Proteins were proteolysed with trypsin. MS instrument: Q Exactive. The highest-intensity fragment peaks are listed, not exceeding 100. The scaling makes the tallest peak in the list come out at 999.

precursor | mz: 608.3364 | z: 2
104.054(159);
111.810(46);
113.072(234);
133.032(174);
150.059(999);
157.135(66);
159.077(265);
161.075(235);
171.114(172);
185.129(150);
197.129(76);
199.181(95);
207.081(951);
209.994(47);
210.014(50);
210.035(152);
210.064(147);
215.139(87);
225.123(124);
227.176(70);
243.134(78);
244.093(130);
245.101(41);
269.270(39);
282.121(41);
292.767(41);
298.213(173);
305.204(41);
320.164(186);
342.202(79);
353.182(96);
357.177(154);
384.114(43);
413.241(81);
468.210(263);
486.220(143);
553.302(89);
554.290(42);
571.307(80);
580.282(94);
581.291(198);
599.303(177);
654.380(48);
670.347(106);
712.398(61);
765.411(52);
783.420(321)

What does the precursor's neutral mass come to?
Subtract 1.00728 from the m/z and multiply the result by 2: 1214.658 Da.

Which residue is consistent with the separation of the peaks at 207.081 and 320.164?
Observed difference: 113.083. Matching residue: leucine or isoleucine (L/I). Residue mass: 113.084.

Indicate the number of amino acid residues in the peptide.
A total of 11 residues.

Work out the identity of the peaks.
150.06 -> y1 +M | 207.08 -> y2 +G | 320.16 -> y3 +L | 243.13 -> b2 +EL | 486.22 -> b4 +QD | 599.30 -> b5 +I | 712.40 -> b6 +I | 783.42 -> b7 +A | 225.12 -> b2-18 | 353.18 -> b3-18 | 468.21 -> b4-18 | 581.29 -> b5-18 | 765.41 -> b7-18 | 215.14 -> a2 | 571.31 -> a5 | 157.14 -> internal IA-28 | 171.11 -> internal LG | 185.13 -> internal IA | 199.18 -> internal II-28 | 227.18 -> internal II | 244.09 -> internal QD | 298.21 -> internal IIA | 342.20 -> internal DII | 357.18 -> internal LQD | 413.24 -> internal DIIA | 104.05 -> imm M

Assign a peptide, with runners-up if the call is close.
ELQDIIAILGM
Chance of being right: 0.99

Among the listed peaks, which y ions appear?
y1, y2 and y3.

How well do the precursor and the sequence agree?
Against the calculated m/z of 608.3363, the error is +0.2 ppm.